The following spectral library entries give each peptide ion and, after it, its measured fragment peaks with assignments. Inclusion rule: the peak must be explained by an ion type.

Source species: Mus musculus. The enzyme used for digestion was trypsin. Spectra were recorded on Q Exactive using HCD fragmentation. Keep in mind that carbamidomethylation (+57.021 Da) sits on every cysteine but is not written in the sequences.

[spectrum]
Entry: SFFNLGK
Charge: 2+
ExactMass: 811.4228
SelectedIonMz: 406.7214
(60.0450; 10) "a1"
(84.0813; 19) "immonium K-NH3"
(86.0969; 100) "immonium L/I"
(87.0558; 5) "immonium N"
(120.0811; 60) "immonium F"
(129.1025; 23) "y1-H2O"
(130.0864; 7) "y1-NH3"
(147.1132; 18) "y1"
(204.1351; 12) "y2"
(207.1134; 88) "a2"
(235.1086; 8) "b2"
(262.1190; 14) "int. FN"
(317.2191; 9) "y3"
(431.2625; 7) "y4"
(578.3309; 21) "y5"
Match confidence: 0.99

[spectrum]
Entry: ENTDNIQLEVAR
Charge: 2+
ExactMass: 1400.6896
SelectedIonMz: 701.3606
(101.0716; 16) "immonium Q"
(102.0554; 16) "a1"
(175.1194; 40) "y1"
(226.0824; 24) "b2-H2O"
(228.1336; 22) "int. NI"
(244.0943; 39) "b2"
(246.1566; 33) "y2"
(327.1301; 23) "b3-H2O"
(345.2230; 26) "y3"
(474.2668; 44) "y4"
(587.3500; 49) "y5"
(669.2841; 25) "b6-H2O"
(715.4107; 100) "y6"
(828.4951; 22) "y7"
(942.5312; 30) "y8"
(1057.5583; 23) "y9"
Match confidence: 0.99

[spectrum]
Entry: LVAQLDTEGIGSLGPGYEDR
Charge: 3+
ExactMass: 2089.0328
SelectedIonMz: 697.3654
(175.1193; 30) "y1"
(185.1654; 20) "a2"
(201.1239; 10) "int. SL"
(213.1602; 20) "b2"
(290.1463; 12) "y2"
(368.6668; 40) "y6^2"
(412.2550; 10) "b4"
(419.1902; 9) "y3"
(639.2738; 17) "y5"
(736.3268; 67) "y6"
(793.3498; 100) "y7"
(927.4824; 28) "b9"
(1050.4880; 24) "y10"
Match confidence: 0.90

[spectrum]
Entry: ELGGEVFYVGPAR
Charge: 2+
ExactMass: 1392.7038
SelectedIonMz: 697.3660
(102.0553; 26) "a1"
(120.0809; 28) "immonium F"
(136.0760; 34) "immonium Y"
(175.1197; 24) "y1"
(187.0710; 20) "int. GE"
(215.1394; 100) "a2"
(225.1240; 28) "b2-H2O"
(243.1337; 22) "b2"
(244.0930; 54) "int. GGE"
(282.1447; 14) "b3-H2O"
(339.1663; 17) "b4-H2O"
(343.1609; 12) "int. GGEV"
(343.2055; 11) "y3"
(400.2312; 67) "y4"
(468.2101; 32) "b5-H2O"
(499.3005; 36) "y5"
(567.2764; 15) "b6-H2O"
(662.3641; 60) "y6"
(809.4324; 96) "y7"
(908.5024; 52) "y8"
(1037.5394; 11) "y9"
(1094.5565; 14) "y10"
(1151.5925; 64) "y11"
Match confidence: 0.99

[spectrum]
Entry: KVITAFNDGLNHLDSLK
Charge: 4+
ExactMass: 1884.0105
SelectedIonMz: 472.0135
(130.0867; 86) "y1-NH3"
(147.1132; 100) "y1"
(347.2304; 51) "y3"
(424.2959; 35) "b4-H2O"
(498.7792; 73) "y9^2"
(513.3419; 95) "b5"
(556.2904; 56) "y10^2"
(575.3459; 31) "y5"
(712.3975; 42) "y6"
(826.4463; 41) "y7"
Match confidence: 0.99